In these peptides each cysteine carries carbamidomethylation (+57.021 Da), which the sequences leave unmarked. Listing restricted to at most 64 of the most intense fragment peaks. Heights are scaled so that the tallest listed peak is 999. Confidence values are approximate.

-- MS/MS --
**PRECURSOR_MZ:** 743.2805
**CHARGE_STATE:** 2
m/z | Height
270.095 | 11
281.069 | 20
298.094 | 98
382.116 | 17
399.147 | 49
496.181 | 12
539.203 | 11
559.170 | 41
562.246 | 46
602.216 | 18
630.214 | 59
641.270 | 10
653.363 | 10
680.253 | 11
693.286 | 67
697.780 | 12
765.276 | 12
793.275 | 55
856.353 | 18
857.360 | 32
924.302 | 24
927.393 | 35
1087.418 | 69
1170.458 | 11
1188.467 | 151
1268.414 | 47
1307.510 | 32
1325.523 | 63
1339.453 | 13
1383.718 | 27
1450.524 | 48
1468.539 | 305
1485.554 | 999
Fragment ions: parent 1485.554; y10 1188.467; b2 298.094; y9 1087.418; y6 693.286; y11 1325.523; b5 630.214; b6 793.275; b3 399.147; b10 1268.414; y5 562.246; b4 559.170; y8 927.393; y11-H2O 1307.510; y7 856.353; a5 602.216; b11 1339.453; a6 765.276; y10-H2O 1170.458
Putative peptide: CHTCAYMNDDAK (prob. 0.99)
Precursor error: -1.2 ppm; Intensity explained: 77%; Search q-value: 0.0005; Specificity: one end was not made by the enzyme; Order not fixed by the main ion series: N8-D10

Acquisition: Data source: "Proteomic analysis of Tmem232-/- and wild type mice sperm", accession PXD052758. The sample under study is from Mus musculus. Sample details: material: sperm from caudal epididymis; time: 8 weeks old; multiplexed genotypes: Tmem232 knockout and wild type. The digesting enzyme was trypsin. What were the spectra measured on? timsTOF Pro. These are deconvoluted peaks, so an ion of higher charge, the precursor included, can appear at its 1+ m/z.